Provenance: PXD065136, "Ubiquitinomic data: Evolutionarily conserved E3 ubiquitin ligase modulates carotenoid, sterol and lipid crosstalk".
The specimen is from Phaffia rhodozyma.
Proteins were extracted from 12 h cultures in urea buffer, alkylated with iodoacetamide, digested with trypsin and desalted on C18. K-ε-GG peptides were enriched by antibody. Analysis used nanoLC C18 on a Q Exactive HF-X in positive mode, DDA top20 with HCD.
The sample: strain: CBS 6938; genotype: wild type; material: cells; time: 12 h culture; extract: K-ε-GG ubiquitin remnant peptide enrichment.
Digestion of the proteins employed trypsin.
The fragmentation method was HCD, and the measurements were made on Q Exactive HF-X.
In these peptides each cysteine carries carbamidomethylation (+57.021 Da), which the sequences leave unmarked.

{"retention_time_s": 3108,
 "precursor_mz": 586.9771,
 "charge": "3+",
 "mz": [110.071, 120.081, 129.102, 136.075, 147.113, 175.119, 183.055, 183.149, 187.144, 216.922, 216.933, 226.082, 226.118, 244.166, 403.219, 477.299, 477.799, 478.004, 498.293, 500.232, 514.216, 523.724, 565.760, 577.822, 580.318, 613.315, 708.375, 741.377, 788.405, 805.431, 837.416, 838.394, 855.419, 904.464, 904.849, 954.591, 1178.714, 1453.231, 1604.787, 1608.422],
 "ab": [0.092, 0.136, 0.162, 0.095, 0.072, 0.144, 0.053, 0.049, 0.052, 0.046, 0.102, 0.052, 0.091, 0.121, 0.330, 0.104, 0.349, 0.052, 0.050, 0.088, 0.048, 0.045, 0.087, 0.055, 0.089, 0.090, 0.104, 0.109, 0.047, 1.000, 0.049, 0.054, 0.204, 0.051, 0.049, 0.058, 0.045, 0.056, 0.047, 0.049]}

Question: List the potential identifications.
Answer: LPSSLDQNVPQYK(gg)R
Reliability: almost certain

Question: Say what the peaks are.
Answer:
136.075	imm(Y)
175.119	y1
183.149	a2
226.118	internal PQ
403.219	y5^2+
498.293	b5
500.232	internal PSSLD
580.318	y3
613.315	b6
708.375	y4
741.377	b7
788.405	y5-NH3
805.431	y5
837.416	b8-H2O
838.394	b8-NH3
855.419	b8

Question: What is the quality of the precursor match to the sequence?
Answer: Compared with the calculated m/z (586.9760), the error amounts to +1.9 ppm.

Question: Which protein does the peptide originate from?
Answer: E3 ubiquitin-protein ligase (A0A0F7SQ62), residues 459 to 472.

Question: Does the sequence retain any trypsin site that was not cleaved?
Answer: None.

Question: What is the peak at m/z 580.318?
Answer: m/z 580.318 is assigned as y3, that is, the last 3 residues (YKR), charge 1+.